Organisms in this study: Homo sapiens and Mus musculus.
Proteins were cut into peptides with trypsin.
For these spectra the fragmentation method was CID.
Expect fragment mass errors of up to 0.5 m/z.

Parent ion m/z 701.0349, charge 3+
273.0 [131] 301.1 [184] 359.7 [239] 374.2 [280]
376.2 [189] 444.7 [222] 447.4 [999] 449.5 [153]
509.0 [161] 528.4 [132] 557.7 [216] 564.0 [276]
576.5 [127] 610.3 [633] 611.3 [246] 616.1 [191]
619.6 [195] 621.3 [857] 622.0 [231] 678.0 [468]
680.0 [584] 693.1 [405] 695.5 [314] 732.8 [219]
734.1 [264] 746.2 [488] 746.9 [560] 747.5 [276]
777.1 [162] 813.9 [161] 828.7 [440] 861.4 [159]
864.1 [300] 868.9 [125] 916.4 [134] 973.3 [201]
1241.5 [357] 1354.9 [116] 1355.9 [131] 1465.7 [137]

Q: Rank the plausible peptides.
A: [TMT6plex]-HVHNFMMDIHYAK[TMT6plex] (secure, 99%)

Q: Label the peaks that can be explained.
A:
- y2, 447.4
- b8 2+, 621.3
- y3, 610.3
- b10 2+, 746.9
- b9 2+, 678.0
- y9 2+, 693.1
- b8, 1241.5
- y4 2+, 374.2
- b7 2+, 564.0
- y4, 747.5
- y3 isotope, 611.3
- b4 2+, 359.7
- y8 2+, 619.6
- y1, 376.2

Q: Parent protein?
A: Intermediate conductance calcium-activated potassium channel protein 4 (Kcnn4, O89109, Mus musculus), residues 295 to 307.